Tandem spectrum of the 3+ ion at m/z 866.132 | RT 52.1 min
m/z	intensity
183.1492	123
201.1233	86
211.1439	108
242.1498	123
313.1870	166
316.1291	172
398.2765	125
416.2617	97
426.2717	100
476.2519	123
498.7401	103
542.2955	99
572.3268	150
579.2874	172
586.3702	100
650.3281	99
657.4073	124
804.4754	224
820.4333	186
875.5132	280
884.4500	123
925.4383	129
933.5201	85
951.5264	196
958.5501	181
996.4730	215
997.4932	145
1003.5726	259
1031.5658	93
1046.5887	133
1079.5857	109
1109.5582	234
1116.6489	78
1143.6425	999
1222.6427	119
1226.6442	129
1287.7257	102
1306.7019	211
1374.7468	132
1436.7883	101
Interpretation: ERNPELADALLSGNLQAFAAVLQR (prob. 0.99)
Calculated mass: 2595.3769 Da | Source protein: Ubiquitin-like domain-containing protein (pdam_00003412, A0A3M6TA50) | Location: 186-209 | Neutral mass: 2595.374 Da | Residues whose order the peaks leave open: E1-D8, G13-N14, A20-V21, L22-R24
Fragment ions: {"y3": 416.2617, "y5": 586.3702, "y6": 657.4073, "y7": 804.4754, "y8": 875.5132, "y9": 1003.5726, "y10": 1116.6489, "y12": 1287.7257, "y13": 1374.7468, "b8": 925.4383, "b9": 996.4730, "b9++": 498.7401, "b10": 1109.5582, "b11": 1222.6427, "b19-NH3++": 997.4932, "int. AAV": 242.1498, "int. LQA": 313.1870}

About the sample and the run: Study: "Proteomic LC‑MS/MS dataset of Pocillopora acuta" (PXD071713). Species of origin: Pocillopora acuta. Experimental condition: material: whole larvae (pool of 10); time: planula larva. Enzyme: trypsin. Instrument = Q Exactive HF; fragmentation = HCD.